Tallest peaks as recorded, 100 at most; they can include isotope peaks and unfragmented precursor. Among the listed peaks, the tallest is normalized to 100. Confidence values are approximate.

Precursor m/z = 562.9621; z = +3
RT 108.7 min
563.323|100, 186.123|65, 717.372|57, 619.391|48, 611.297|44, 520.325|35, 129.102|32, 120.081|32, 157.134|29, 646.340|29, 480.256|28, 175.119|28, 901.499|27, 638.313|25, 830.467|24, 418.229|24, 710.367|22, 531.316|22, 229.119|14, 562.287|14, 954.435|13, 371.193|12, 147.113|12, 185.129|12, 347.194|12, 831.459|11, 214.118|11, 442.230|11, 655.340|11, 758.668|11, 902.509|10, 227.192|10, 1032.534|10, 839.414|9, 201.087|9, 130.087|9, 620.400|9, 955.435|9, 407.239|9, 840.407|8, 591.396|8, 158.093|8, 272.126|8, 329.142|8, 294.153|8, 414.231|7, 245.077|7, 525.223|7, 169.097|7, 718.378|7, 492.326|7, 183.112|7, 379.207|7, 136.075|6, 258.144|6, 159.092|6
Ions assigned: y1 (147.113), y3 (347.194), y4 (418.229), y5 (531.316), y6 (646.340), y7 (717.372), y8 (830.467), y9 (901.499), y10 (1032.534), b2 (214.118), b7 (655.340), y1-H2O (129.102), y1-NH3 (130.087), y2-H2O (258.144), b7-NH3 (638.313), b9-H2O (839.414), a2 (186.123), AL-CO internal (157.134), AL internal (185.129), AE internal (201.087), DI internal (229.119), AIAD internal (371.193), y7+i (718.378), y9+i (902.509)
Likeliest peptide: NVGAEALMAIADIAAEK [confident, 99%]
Bonds covered: 10 of 16
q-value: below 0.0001
Protein match: Transglycosylase SLT domain protein (MXAN_3344, Q1D731)
Residues: 238-254
Organism: Myxococcus xanthus
Probably co-isolated: HGVLLVLDEVMTGFR, 3+, precursor 562.64. Ions: y1 (175.119), b3 (294.153), y3 (379.207), b4 (407.239), y4 (480.256), b5 (520.325), y5 (611.297), b6 (619.391), y6 (710.367), y8 (954.435)

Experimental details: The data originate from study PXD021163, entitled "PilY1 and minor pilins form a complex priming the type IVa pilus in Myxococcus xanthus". The sample originates from Myxococcus xanthus DK 1622. Conditions of this sample: strain: DK1622 derivative. Peptides were generated by digestion with trypsin. Instrument used: Q Exactive.